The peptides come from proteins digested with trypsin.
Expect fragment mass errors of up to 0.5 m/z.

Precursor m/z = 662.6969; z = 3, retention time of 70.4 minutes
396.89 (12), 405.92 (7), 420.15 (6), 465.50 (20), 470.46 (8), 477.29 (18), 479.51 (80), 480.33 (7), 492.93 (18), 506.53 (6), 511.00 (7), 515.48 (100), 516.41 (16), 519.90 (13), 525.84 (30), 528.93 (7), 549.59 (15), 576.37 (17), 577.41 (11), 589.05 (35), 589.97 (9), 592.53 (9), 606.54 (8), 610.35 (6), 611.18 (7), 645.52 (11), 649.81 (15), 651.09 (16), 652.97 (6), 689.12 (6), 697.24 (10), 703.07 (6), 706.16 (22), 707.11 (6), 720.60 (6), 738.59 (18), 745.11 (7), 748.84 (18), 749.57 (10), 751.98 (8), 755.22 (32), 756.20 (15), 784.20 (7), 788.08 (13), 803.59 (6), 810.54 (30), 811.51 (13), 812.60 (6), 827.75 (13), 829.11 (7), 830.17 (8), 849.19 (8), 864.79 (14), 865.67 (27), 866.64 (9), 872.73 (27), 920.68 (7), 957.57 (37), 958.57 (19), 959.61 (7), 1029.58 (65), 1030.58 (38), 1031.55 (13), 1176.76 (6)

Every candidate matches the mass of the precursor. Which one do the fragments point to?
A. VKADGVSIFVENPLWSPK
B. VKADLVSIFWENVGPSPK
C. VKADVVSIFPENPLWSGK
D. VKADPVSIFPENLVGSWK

D

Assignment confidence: 99%
Ion assignments: y3 420.15, y4 477.29, y5 576.37, y7 803.59, y9 1029.58, y9++ 515.48, y10 1176.76, y10++ 589.05, y11++ 645.52, y12++ 689.12, y13++ 738.59, b6 610.35, b8 810.54, b8++ 405.92, b9 957.57, b9++ 479.51, b11++ 592.53, b12++ 649.81, b13++ 706.16, b14++ 755.22, b15++ 784.20, b16++ 827.75, b17++ 920.68, b9-H2O++ 470.46, b8 isotope 811.51, b9 isotope 958.57, y9 isotope 1030.58